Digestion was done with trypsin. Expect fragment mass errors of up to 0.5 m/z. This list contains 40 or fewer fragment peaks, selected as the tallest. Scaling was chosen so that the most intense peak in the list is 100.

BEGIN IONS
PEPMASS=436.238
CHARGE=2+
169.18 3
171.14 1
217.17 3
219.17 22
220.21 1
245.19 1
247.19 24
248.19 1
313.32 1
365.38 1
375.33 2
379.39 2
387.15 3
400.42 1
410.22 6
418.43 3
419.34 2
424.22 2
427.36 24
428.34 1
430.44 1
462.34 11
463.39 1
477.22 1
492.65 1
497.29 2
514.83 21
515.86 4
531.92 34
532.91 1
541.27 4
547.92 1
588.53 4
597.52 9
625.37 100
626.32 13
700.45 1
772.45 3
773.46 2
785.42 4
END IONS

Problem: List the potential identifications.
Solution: VFYSSLR - fairly high, 95%

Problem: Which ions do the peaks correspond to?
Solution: 219.17 -> a2; 247.19 -> b2; 375.33 -> y3; 410.22 -> b3; 427.36 -> parent-H2O^2; 462.34 -> y4; 463.39 -> y4 M+1; 497.29 -> b4; 625.37 -> y5; 626.32 -> y5 M+1; 772.45 -> y6; 773.46 -> y6 M+1